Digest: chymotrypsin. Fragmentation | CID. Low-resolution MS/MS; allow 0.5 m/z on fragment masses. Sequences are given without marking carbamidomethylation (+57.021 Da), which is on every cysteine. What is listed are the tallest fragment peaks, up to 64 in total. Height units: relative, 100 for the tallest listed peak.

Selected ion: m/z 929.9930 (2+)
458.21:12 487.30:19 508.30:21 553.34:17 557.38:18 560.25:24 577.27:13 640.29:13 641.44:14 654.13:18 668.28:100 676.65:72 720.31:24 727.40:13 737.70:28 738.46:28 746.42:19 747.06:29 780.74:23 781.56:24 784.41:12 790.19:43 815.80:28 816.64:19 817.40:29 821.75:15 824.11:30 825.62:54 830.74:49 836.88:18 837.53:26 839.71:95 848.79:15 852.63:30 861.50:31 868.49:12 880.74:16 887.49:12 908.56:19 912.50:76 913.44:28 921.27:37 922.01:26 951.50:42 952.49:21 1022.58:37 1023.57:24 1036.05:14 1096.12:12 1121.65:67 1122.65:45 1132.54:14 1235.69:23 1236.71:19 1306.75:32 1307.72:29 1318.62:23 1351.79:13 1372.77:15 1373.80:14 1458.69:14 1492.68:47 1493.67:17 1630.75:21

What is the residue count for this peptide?
19 amino acid residues.

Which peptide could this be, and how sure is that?
VSGRSPGPNVAVNAKGSVY
P(correct): 0.99

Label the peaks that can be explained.
b18++ 839.71
y11+ 1121.65
y11+ isotope 1122.65
b17++ 790.19
b10+ 951.50
parent-H2O++ 921.27
b11+ 1022.58
b14+ 1306.75
b9+ 852.63
b14+ isotope 1307.72
y7+ or b8+ 738.46
y8+ 837.53
b11+ isotope 1023.57
b13+ 1235.69
b10+ isotope 952.49
b5+ 487.30
b16++ 746.42
y9+ 908.56
b13+ isotope 1236.71
b14++ 654.13
y5+ 553.34
y18++ 880.74
y14+ 1372.77
b7+ 641.44
y14+ isotope 1373.80

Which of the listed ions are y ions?
y5, y8, y9, y11, y14 and y18.